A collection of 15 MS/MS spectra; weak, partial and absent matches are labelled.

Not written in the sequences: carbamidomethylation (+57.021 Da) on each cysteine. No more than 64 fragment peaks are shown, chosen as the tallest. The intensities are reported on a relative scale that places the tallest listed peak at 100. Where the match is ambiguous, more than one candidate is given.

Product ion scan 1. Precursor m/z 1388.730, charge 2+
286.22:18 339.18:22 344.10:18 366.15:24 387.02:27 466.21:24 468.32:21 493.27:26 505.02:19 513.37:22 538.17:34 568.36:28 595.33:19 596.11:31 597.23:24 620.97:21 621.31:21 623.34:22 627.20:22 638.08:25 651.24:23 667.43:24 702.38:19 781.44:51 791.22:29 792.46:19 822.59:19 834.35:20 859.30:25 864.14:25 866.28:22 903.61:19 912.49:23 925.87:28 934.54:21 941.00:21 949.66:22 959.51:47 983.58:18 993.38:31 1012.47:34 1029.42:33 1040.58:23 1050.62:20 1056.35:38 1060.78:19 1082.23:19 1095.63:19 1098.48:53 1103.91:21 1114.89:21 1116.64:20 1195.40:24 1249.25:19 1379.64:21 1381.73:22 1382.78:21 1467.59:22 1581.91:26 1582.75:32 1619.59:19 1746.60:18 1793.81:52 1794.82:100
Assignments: 791.22 = y7, 959.51 = y9 +PA, 1381.73 = y13, 1581.91 = y15 +TV, 1793.81 = y17 +PD, 983.58 = b11, 1195.40 = b13 +PD, 366.15 = b5-H2O, 538.17 = b7-H2O, 1060.78 = y20 2+ or y10, 1379.64 = precursor-H2O 2+, 1382.78 = y13 isotope
Possible identities:
1. AIAAGATTVNIPDTVGYTTPAEFGGLIR (0.60)

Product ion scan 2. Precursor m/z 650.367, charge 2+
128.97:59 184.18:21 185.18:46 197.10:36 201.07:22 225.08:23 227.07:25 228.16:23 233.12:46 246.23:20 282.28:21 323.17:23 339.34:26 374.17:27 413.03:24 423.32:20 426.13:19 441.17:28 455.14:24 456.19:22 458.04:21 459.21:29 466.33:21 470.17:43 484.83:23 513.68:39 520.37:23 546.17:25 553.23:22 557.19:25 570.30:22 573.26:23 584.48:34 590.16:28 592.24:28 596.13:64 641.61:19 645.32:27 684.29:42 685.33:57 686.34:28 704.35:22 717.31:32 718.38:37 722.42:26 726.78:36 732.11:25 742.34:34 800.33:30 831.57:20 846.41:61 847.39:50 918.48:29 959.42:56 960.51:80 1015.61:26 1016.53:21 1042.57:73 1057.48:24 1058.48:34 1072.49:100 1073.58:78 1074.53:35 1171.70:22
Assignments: 246.23 = y2 +AR, 459.21 = y4 +VN, 717.31 = y6 +EE, 846.41 = y7 +E, 959.42 = y8 +L, 1072.49 = y9 +I, 1171.70 = y10 +V, 441.17 = y4-H2O, 570.30 = y5-H2O, 323.17 = b3-H2O, 641.61 = precursor-H2O 2+, 1073.58 = y9 isotope
Possible identities:
1. KVILEEEVNAR (0.99)
Elemental formula: C56H98N16O19 | Bond coverage: 7 of 10 | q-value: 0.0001 | Stretches of unproven order: V8-N9, A10-R11

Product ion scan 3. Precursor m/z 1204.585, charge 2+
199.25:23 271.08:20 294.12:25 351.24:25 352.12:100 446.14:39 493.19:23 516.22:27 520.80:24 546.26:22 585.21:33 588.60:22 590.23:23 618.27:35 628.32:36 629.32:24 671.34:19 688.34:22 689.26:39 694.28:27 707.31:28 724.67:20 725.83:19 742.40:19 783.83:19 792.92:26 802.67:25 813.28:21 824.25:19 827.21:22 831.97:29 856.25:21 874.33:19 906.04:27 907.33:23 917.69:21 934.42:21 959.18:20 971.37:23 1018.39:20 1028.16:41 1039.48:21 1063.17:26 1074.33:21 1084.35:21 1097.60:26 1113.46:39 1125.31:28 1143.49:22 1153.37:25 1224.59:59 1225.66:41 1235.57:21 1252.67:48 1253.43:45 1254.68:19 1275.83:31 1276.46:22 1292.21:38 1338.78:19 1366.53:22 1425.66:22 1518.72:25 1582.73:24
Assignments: 628.32 = b5, 824.25 = b7 +PV, 1252.67 = b12, 1366.53 = b13 +N, 1582.73 = b15 +SE, 906.04 = b17 2+ +DL, 707.31 = b6-H2O, 1235.57 = b12-NH3, 199.25 = a2, 1338.78 = a13
Possible identities:
1. ILMNRPVASNGVNSEDLM[+15.9949]GFLD (0.90)
Elemental formula: C102H166N28O35S2 | Bond coverage: 6 of 21 | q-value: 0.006 | Stretches of unproven order: I1-R5, P6-V7, A8-V12, S14-E15, D16-L17, M18-D22

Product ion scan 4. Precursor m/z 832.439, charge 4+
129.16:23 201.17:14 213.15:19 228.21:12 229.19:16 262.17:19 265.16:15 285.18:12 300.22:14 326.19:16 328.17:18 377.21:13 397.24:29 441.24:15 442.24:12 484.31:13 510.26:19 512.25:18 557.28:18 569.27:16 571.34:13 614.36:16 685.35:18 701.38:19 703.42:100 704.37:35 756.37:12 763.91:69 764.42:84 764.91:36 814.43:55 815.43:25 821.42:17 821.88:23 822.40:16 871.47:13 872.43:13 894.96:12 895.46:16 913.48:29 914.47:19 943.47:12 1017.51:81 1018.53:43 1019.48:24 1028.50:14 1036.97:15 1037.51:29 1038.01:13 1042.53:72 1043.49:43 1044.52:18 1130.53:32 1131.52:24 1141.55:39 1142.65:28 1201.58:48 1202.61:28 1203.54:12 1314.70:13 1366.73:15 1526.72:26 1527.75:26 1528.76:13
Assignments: 262.17 = y2 +DK, 703.42 = y7, 1017.51 = y10 +GEK, 1130.53 = y11 +I, 1201.58 = y12 +A, 1314.70 = y13 +I, 1526.72 = y15 +PD, 763.91 = y15 2+, 821.88 = y16 2+ +D, 894.96 = y17 2+ +F, 1037.51 = y20 2+ +GLN, 614.36 = b6, 701.38 = b7 +S, 814.43 = b8 +L, 913.48 = b9 +V, 1042.53 = b10 +E, 1141.55 = b11 +V, 571.34 = b11 2+, 129.16 = y1-H2O, 685.35 = y7-H2O, 285.18 = a3, 704.37 = y7 isotope, 815.43 = b8 isotope, 914.47 = b9 isotope, 1018.53 = y10 isotope, 1043.49 = b10 isotope, 1131.52 = y11 isotope, 1142.65 = b11 isotope, 1202.61 = y12 isotope, 1527.75 = y15 isotope
Possible identities:
1. LKADADSLVEVLGLNFDPDIAIGEKPGSSLDK (0.99)
Elemental formula: C147H240N36O51 | Bond coverage: 16 of 31 | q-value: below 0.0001 | Stretches of unproven order: L1-D6, G13-N15, P18-D19, G23-K25, P26-L30, D31-K32

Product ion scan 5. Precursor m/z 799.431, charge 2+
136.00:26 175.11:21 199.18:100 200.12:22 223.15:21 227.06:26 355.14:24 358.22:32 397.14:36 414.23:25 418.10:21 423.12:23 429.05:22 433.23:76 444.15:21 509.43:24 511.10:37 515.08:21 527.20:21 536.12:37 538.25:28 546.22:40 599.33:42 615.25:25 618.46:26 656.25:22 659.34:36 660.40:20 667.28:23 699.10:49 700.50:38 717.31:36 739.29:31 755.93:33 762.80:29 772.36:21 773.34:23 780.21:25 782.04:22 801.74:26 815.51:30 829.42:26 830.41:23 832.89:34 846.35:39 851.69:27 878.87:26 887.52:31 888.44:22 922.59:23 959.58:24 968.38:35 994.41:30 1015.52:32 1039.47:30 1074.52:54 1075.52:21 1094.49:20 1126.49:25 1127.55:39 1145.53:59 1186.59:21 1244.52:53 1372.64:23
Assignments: 433.23 = y5, 546.22 = y6 +L, 659.34 = y7 +L, 772.36 = y8 +I, 887.52 = y9 +D, 444.15 = y9 2+, 1015.52 = y11 +GA, 1186.59 = y13 +GN, 227.06 = b2 +LI, 199.18 = a2, 660.40 = y7 isotope, 888.44 = y9 isotope
Possible identities:
1. LIGGAGNGADILLGGDGK (0.90)
Elemental formula: C68H116N20O24 | Bond coverage: 8 of 17 | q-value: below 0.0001 | Stretches of unproven order: G3-A5, G6-N7, G8-A9, G14-K18

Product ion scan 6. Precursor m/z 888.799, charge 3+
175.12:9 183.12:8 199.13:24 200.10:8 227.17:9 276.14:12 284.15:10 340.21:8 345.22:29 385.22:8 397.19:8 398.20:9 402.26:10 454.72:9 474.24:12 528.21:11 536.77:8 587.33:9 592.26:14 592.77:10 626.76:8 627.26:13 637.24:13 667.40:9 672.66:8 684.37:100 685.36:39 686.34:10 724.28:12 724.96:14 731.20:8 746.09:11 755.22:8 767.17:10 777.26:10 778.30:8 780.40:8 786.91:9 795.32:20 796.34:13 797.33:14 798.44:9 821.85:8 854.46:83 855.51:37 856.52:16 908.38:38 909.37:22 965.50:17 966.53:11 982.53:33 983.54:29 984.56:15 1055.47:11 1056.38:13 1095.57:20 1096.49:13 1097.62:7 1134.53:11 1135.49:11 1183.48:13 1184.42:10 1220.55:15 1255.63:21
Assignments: 175.12 = y1 +R, 345.22 = y3 +GL, 474.24 = y4 +E, 587.33 = y5 +L, 684.37 = y6 +P, 797.33 = y7 +L, 854.46 = y8 +G, 982.53 = y9 +Q, 1095.57 = y10 +L, 1255.63 = y11 +C, 1135.49 = y20 2+, 227.17 = b2 +LL, 1134.53 = b11, 780.40 = y7-NH3, 965.50 = y9-NH3, 199.13 = a2, 685.36 = y6 isotope, 798.44 = y7 isotope, 855.51 = y8 isotope, 966.53 = y9-NH3 isotope, 1096.49 = y10 isotope
Possible identities:
1. LLPADSEHSAIFQCLQGLPLEGLR (0.99)
Elemental formula: C118H190N32O36S | Bond coverage: 13 of 23 | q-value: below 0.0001 | Stretches of unproven order: P3-A4, D5-I11, F12-Q13, G22-L23

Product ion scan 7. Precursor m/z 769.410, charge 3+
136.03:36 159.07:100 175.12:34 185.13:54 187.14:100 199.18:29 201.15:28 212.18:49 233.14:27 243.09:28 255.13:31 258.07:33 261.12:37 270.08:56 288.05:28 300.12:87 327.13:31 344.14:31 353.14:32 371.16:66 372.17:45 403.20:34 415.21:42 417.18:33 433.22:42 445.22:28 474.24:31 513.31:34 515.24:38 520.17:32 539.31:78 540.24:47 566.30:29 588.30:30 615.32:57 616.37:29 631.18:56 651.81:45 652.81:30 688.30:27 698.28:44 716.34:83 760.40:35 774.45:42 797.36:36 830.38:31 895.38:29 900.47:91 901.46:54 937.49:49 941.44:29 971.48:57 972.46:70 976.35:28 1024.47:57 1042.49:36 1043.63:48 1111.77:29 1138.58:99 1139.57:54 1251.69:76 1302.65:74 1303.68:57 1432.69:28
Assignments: 175.12 = y1 +R, 716.34 = y12 2+, 688.30 = b6, 651.81 = y11 2+ or b12 2+, 1302.65 = y11 or b12, 136.03 = Imm-Y, 159.07 = Imm-W
Possible identities:
1. KVIYIATSQINASDLEWQAR (0.45)
2. IGSIVNQIVDKLNSFSSEVTR (0.05)
More than one sequence is compatible with the scan.

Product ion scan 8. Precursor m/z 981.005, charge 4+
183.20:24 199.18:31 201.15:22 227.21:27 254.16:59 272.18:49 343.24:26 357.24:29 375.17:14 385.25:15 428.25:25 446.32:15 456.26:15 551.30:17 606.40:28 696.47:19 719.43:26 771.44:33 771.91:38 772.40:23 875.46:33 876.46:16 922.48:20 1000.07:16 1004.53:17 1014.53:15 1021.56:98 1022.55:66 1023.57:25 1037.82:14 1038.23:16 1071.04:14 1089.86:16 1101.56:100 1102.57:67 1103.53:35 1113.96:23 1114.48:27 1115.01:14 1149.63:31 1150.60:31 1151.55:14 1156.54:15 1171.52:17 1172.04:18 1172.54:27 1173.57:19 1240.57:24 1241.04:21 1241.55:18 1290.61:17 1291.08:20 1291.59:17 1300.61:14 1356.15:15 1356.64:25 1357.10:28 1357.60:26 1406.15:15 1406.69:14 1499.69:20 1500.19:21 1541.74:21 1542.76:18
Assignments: 375.17 = y3 +SLR, 446.32 = y4 +A, 696.47 = y6 +HI, 1021.56 = y9 +PVE, 1149.63 = y10 +Q, 1541.74 = y14, 771.91 = y14 2+, 1071.04 = y20 2+, 1114.48 = y21 2+ +S, 1172.04 = y22 2+ +D, 1240.57 = y23 2+ +H, 1291.08 = y24 2+ +T, 1356.64 = y25 2+ +M, 1406.15 = y26 2+ +V, 1241.04 = y35 3+, 201.15 = b2 +LS, 272.18 = b3 +A, 385.25 = b4 +L, 456.26 = b5 +A, 1499.69 = b29 2+, 1004.53 = y9-NH3, 183.20 = b2-H2O, 254.16 = b3-H2O, 428.25 = y4-H2O or a5, 1022.55 = y9 isotope, 1542.76 = y14 isotope
Possible identities:
1. LSALAEAGVIWVMTHDSIALGEDGPTHQPVEHIASLR (0.99)
Elemental formula: C173H274N48O54S | Bond coverage: 18 of 36 | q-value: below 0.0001 | Stretches of unproven order: L1-S2, E6-W11, I18-D23, G24-H27, V30-E31, H32-I33, S35-R37

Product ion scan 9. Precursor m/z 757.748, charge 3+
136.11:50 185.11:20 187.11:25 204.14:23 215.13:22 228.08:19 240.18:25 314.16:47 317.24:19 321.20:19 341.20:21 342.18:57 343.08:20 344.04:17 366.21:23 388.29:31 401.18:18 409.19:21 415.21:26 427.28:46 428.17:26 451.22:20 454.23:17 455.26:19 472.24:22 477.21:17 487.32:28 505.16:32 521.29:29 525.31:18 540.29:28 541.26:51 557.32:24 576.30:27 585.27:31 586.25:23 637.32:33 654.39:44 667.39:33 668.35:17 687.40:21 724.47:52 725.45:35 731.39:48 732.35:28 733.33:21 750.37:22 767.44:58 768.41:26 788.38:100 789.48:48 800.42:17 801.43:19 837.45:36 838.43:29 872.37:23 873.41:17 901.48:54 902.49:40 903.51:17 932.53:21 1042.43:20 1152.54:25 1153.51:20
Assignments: 204.14 = y2 +GK, 317.24 = y3 +I, 388.29 = y4 +A, 487.32 = y5 +V, 731.39 = y7 +PM[+15.9949], 366.21 = y7 2+, 788.38 = y8 +G, 901.48 = y9 +I, 451.22 = y9 2+, 185.11 = b2 +LA, 314.16 = b3 +E, 427.28 = b4 +L, 540.29 = b5 +I, 654.39 = b6 +N, 767.44 = b7 +L, 187.11 = y2-NH3, 800.42 = y15-H2O 2+, 409.19 = b4-H2O, 637.32 = b6-NH3, 136.11 = Imm-Y, 732.35 = y7 isotope, 768.41 = b7 isotope, 789.48 = y8 isotope
Possible identities:
1. LAELINLPEDYVIGPM[+15.9949]VAIGK (0.99)
Elemental formula: C104H171N23O31S | Bond coverage: 13 of 20 | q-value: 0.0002 | Stretches of unproven order: L1-A2, P8-V12, P15-M16, G20-K21

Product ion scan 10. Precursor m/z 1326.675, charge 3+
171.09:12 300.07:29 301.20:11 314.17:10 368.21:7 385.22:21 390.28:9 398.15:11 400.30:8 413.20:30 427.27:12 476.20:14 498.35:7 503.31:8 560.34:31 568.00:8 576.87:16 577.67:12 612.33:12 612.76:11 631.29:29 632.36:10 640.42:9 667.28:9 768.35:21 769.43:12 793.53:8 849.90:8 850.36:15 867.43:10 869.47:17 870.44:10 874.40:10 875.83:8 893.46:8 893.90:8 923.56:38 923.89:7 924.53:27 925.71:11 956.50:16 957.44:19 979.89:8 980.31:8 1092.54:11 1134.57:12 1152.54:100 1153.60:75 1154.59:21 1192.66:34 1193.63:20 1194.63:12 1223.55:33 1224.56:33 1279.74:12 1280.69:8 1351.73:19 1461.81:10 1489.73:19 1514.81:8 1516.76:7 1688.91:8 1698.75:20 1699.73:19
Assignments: 390.28 = y3 +NTR, 503.31 = y4 +I, 560.34 = y5 +G, 631.29 = y6 +A, 768.35 = y7 +H, 869.47 = y8 +T, 956.50 = y9 +S, 1152.54 = y11 +PV, 576.87 = y11 2+, 1223.55 = y12 +A, 612.33 = y12 2+, 1351.73 = y13 +Q, 1514.81 = y14 +Y, 1698.75 = y16 +PS, 850.36 = y16 2+, 893.46 = y17 2+ +S, 171.09 = b2 +VA, 300.07 = b3 +E, 413.20 = b4 +I, 923.56 = b8, 1192.66 = b11 +PGD, 1279.74 = b12 +S, 640.42 = b12 2+, 1489.73 = b14 +PI, 1134.57 = y11-H2O, 498.35 = a5, 1461.81 = a14, 632.36 = y6 isotope, 769.43 = y7 isotope, 870.44 = y8 isotope, 1153.60 = y11 isotope, 1193.63 = b11 isotope, 1280.69 = b12 isotope, 1699.73 = y16 isotope
Possible identities:
1. VAEIIIQRPGDSPIQQCVSTSPSYQAPVSTHAGINTR (0.99)
Elemental formula: C170H277N51O57S | Bond coverage: 20 of 36 | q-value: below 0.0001 | Stretches of unproven order: V1-A2, I5-R8, P9-D11, P13-I14, Q15-T20, P22-S23, P27-V28, N35-R37

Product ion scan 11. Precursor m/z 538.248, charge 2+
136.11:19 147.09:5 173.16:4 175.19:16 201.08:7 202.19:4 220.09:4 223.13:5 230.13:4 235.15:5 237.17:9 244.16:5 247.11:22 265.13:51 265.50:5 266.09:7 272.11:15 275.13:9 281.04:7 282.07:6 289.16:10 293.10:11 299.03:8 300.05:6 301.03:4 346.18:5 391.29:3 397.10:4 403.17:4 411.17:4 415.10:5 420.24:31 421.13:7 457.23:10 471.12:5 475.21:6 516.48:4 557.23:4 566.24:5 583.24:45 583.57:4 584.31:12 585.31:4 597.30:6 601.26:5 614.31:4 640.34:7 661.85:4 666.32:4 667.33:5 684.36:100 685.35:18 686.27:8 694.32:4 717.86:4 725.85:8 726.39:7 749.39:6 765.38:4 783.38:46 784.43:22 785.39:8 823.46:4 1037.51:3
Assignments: 175.19 = y1 +R, 289.16 = y2 +N, 420.24 = y3 +M, 583.24 = y4 +Y, 684.36 = y5 +T, 783.38 = y6 +V, 293.10 = b2 +EY, 272.11 = y2-NH3, 403.17 = y3-NH3, 566.24 = y4-NH3, 666.32 = y5-H2O, 667.33 = y5-NH3, 765.38 = y6-H2O, 275.13 = b2-H2O, 475.21 = b4-H2O, 265.13 = a2, 136.11 = Imm-Y, 421.13 = y3 isotope, 685.35 = y5 isotope, 784.43 = y6 isotope
Possible identities:
1. EYVTYMNR (0.99)
Elemental formula: C47H70N12O15S | Bond coverage: 6 of 7 | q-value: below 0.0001 | Stretches of unproven order: E1-Y2

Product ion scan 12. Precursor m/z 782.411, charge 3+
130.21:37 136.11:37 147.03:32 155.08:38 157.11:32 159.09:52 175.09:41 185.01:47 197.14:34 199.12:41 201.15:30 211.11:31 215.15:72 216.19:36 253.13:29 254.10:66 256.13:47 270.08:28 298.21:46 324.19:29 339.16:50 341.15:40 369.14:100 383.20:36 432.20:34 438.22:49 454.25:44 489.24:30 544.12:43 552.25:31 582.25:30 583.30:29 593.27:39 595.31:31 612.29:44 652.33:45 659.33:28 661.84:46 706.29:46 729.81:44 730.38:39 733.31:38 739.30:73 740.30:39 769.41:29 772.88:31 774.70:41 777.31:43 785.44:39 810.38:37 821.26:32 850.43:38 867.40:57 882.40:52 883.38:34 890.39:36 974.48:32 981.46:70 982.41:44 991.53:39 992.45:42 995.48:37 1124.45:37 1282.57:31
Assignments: 147.03 = y1 +K, 432.20 = y4 +EGV, 595.31 = y5 +Y, 652.33 = y6 +G, 739.30 = y7 +S, 867.40 = y8 +Q, 981.46 = y9 +N, 185.01 = b2 +IA, 298.21 = b3 +I, 369.14 = b4 +A, 157.11 = a2, 270.08 = a3, 136.11 = Imm-Y, 159.09 = Imm-W, 740.30 = y7 isotope, 982.41 = y9 isotope
Possible identities:
1. IAIALPGVITDGGWNQSGYEGVK (0.99)
Elemental formula: C106H165N27O33 | Bond coverage: 10 of 22 | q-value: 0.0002 | Stretches of unproven order: I1-A2, L5-W14, E20-V22

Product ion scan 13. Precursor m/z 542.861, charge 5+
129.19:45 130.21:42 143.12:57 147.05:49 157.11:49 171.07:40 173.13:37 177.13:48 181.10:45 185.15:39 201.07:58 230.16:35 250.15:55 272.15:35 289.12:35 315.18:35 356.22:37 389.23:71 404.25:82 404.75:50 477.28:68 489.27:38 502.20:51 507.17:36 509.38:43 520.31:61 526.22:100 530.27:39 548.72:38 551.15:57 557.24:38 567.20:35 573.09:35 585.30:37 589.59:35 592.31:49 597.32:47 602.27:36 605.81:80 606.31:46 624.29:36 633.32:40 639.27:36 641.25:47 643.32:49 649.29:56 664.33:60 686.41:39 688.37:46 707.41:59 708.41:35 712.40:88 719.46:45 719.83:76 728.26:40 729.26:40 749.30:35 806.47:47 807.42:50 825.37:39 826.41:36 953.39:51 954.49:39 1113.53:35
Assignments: 147.05 = y1 +K, 389.23 = y3 +NK, 526.22 = y4 +H, 641.25 = y5 +D, 712.40 = y6 +A, 825.37 = y7 +I, 953.39 = y9 +GA, 1113.53 = y10 +C, 649.29 = b6, 643.32 = b12 2+, 201.07 = a2, 954.49 = y9 isotope
Possible identities:
1. MPSGFEVLAHTDNTPCGAIADHNKK (0.99)
Elemental formula: C115H180N34O38S2 | Bond coverage: 10 of 24 | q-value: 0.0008 | Stretches of unproven order: M1-E6, V7-D12, N13-P15, G17-A18, N23-K24

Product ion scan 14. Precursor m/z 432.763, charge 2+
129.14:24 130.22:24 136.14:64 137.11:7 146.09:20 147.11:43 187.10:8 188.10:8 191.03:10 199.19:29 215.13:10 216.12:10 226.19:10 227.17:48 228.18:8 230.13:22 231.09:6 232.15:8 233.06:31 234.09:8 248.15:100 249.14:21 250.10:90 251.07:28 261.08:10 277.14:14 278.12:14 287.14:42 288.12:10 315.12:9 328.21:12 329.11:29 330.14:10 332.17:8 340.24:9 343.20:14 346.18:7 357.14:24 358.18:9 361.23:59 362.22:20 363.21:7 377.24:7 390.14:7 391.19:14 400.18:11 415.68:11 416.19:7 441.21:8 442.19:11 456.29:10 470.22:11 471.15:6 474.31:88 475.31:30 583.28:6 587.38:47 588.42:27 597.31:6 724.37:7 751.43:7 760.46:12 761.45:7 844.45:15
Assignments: 147.11 = y1 +K, 248.15 = y2 +T, 361.23 = y3 +L, 474.31 = y4 +L, 587.38 = y5 +L, 278.12 = b2 +NY, 391.19 = b3 +L, 129.14 = y1-H2O, 230.13 = y2-H2O, 343.20 = y3-H2O, 456.29 = y4-H2O, 261.08 = b2-NH3, 250.10 = a2, 136.14 = Imm-Y, 362.22 = y3 isotope, 475.31 = y4 isotope
Possible identities:
1. NYLLLTK (0.99)
Elemental formula: C41H69N9O11 | Bond coverage: 5 of 6 | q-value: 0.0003 | Stretches of unproven order: N1-Y2

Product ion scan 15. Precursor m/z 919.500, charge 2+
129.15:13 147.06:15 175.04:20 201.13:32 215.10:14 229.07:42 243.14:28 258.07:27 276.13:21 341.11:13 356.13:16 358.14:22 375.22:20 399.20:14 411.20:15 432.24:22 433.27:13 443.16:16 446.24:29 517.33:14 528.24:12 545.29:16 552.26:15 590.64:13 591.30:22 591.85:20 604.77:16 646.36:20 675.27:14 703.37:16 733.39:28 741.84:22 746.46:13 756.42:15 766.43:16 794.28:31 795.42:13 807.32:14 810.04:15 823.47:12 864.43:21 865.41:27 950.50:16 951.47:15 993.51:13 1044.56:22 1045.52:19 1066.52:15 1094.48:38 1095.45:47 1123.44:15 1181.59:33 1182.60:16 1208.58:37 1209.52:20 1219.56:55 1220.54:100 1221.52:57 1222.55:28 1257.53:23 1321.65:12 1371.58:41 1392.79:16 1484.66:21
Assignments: 147.06 = y1 +K, 276.13 = y2 +E, 375.22 = y3 +V, 446.24 = y4 +A, 517.33 = y5 +A, 1044.56 = y10, 1181.59 = y11 +H, 591.30 = y11 2+, 229.07 = b2 +VE, 528.24 = b5 +VSL, 794.28 = b7 +EH, 865.41 = b8 +A, 1095.45 = b10 +TE, 1208.58 = b11 +L, 604.77 = b11 2+, 1321.65 = b12 +L, 1392.79 = b13 +A, 129.15 = y1-H2O, 258.07 = y2-H2O, 358.14 = y3-NH3, 201.13 = a2, 766.43 = a7, 795.42 = b7 isotope, 1182.60 = y11 isotope, 1209.52 = b11 isotope
Possible identities:
1. VEVSLEHATELLAAVEK (0.99)
Elemental formula: C81H136N20O28 | Bond coverage: 12 of 16 | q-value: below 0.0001 | Stretches of unproven order: V1-E2, V3-L5, T9-E10

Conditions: The sample under study is from Trichodesmium erythraeum IMS101. Sample details: strain: IMS101. For digestion, trypsin was used. The data come from Orbitrap Fusion. Expect fragment mass errors of up to 0.5 m/z.